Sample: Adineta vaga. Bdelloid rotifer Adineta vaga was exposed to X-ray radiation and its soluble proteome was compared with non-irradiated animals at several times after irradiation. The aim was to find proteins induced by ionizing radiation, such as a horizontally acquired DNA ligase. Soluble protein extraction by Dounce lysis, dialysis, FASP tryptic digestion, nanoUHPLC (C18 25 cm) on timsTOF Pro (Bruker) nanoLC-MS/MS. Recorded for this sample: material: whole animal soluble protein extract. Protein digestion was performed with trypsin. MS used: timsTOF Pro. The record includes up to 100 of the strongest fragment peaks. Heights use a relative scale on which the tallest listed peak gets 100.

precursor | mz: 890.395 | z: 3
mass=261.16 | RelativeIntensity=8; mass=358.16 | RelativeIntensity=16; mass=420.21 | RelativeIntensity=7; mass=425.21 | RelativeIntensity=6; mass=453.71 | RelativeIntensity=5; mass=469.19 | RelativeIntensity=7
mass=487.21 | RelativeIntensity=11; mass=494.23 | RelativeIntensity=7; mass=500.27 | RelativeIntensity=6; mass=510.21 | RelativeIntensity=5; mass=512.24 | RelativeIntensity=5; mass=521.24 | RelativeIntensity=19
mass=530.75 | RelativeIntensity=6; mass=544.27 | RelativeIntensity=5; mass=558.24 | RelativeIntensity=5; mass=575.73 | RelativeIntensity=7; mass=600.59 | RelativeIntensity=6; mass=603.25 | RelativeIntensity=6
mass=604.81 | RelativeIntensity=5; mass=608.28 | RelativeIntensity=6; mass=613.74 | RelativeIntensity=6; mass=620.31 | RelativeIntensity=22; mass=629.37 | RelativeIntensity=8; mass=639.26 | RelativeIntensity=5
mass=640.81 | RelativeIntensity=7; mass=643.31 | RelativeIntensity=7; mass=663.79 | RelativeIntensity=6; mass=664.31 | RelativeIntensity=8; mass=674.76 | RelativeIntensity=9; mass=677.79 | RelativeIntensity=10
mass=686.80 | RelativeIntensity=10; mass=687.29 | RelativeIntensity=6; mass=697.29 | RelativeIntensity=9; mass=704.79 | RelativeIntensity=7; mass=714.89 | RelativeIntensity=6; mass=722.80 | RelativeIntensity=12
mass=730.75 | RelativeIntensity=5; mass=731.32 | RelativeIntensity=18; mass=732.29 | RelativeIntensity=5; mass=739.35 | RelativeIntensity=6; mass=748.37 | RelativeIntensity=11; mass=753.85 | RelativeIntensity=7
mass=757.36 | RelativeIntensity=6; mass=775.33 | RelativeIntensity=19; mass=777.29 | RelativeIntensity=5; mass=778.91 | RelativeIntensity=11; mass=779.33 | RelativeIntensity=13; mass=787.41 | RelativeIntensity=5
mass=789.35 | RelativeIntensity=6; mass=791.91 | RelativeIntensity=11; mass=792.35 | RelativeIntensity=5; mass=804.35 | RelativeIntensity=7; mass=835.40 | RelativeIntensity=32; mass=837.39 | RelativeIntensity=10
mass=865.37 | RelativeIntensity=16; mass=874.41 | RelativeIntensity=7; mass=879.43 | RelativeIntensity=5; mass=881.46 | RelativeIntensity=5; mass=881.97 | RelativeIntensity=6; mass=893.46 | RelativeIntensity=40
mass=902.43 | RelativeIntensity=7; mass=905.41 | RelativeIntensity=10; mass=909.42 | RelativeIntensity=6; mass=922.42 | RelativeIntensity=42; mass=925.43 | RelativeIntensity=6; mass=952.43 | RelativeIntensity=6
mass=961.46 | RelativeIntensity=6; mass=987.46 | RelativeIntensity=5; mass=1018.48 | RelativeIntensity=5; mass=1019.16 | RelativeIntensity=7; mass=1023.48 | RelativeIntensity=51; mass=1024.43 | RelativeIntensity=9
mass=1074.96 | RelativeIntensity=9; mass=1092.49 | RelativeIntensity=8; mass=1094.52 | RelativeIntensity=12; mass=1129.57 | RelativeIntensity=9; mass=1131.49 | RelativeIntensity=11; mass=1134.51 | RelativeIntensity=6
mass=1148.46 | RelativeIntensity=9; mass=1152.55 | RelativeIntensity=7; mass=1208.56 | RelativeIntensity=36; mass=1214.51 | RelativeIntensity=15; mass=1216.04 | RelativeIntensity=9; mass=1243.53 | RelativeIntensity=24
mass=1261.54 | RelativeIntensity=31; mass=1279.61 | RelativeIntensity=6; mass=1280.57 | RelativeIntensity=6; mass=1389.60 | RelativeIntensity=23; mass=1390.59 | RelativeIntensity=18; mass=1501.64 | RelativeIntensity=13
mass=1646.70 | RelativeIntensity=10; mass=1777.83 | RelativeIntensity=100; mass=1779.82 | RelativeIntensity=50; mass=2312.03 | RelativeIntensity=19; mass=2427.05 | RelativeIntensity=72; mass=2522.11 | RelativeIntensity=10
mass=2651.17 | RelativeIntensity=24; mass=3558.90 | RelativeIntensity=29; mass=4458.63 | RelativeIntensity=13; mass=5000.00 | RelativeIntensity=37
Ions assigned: y2 at 261.16, y4 at 521.24, y5 at 620.31, y6 at 748.37, y7 at 835.40, y8 at 922.42, y9 at 1023.48, y9++ at 512.24, y10 at 1094.52, y12 at 1208.56, y13 at 1279.61, y18++ at 961.46, y19++ at 1018.48, y21 at 2312.03, y22 at 2427.05, b3 at 358.16, b4 at 487.21, b8++ at 510.21, b10 at 1261.54, b11 at 1390.59, b12++ at 731.32, b15 at 1646.70, b20++ at 1074.96, y8-NH3 at 905.41, y11-NH3 at 1134.51, y18-H2O++ at 952.43, y23-H2O at 2522.11, b4-H2O at 469.19, b9-NH3++ at 558.24, b10-H2O at 1243.53, b11-H2O++ at 686.80, b11-NH3++ at 687.29, b12-NH3++ at 722.80, b13-NH3 at 1501.64, b14-H2O++ at 779.33, b16-H2O++ at 865.37
Possible peptides:
1) ELDEM[Oxidation]NDRLEEAGGATSSQVEMNK (tentative)
2) EIDEM[Oxidation]NDRLEEAGGATSSQVEMNK (tentative)
These differ only by I and L, which have the same mass.